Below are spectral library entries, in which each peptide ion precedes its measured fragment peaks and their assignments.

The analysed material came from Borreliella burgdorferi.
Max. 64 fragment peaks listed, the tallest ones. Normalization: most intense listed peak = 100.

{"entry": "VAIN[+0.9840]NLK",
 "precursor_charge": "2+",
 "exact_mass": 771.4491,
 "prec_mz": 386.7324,
 "data": {"70.065": 14, "72.081": [7, "imm V"], "84.081": [12, "imm K-NH3"], "86.097": [100, "imm L/I"], "87.056": [8, "imm N"], "88.040": 3, "102.055": 2, "107.049": 3, "112.087": 3, "120.081": 10, "129.102": [25, "y1-H2O"], "130.087": [8, "y1-NH3"], "133.043": 2, "136.076": 14, "139.021": 25, "141.017": 7, "143.118": [98, "a2"], "147.113": [16, "y1"], "155.017": 2, "158.093": 5, "171.113": [13, "b2"], "173.129": 12, "175.119": 9, "183.113": 2, "184.063": 3, "186.124": 4, "187.144": 3, "199.108": 4, "199.181": 4, "200.140": [6, "internal NL-CO"], "201.124": [5, "internal IN[+0.9840]-CO"], "213.051": 3, "215.139": 2, "222.124": 8, "227.103": 3, "228.134": [2, "internal NL"], "229.119": [9, "internal IN[+0.9840]"], "230.077": [17, "internal N[+0.9840]N"], "231.149": 3, "235.145": 4, "240.135": 4, "248.161": 4, "255.109": 4, "260.197": [11, "y2"], "272.136": 5, "289.162": 6, "304.166": 3, "315.167": 3, "343.162": [37, "internal IN[+0.9840]N"], "351.056": 6, "352.049": 5, "353.111": 2, "357.214": [4, "y3-NH3"], "370.136": 2, "374.241": [14, "y3"], "428.251": 9, "434.189": 2, "456.246": [3, "internal IN[+0.9840]NL"], "472.241": [6, "y4-NH3"], "489.268": [31, "y4"], "509.317": 2, "559.358": 3, "572.353": 6, "602.352": [44, "y5"]}}
Assignment confidence: almost certain, 98%

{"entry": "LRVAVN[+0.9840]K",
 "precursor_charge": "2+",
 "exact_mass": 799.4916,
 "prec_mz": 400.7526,
 "data": {"69.072": 1, "69.402": 1, "70.066": 2, "72.082": [100, "imm V"], "84.082": [24, "imm K-NH3"], "86.092": 2, "86.098": [52, "imm L/I"], "102.056": 3, "110.072": 2, "120.082": 1, "122.278": 1, "124.113": 2, "126.379": 1, "129.094": 2, "129.104": [26, "y1-H2O"], "130.088": [22, "y1-NH3"], "134.699": 1, "136.077": 7, "140.071": 1, "143.119": [61, "internal VA-CO"], "147.114": [30, "y1"], "150.106": 1, "157.098": 1, "165.275": 2, "171.114": [13, "internal VA"], "175.121": 2, "185.166": 2, "187.145": 2, "189.617": 1, "201.126": 2, "203.105": 2, "208.870": 6, "225.163": 1, "229.121": 1, "244.130": [1, "y2-H2O"], "262.141": [10, "y2"], "270.184": [6, "internal VAV"], "284.197": 1, "341.221": 3, "361.211": [3, "y3"], "422.273": 2, "432.251": [5, "y4"], "477.789": 2, "486.793": 8, "529.876": 2, "531.315": [1, "y5"], "584.352": 1}}
Assignment confidence: almost certain, 99%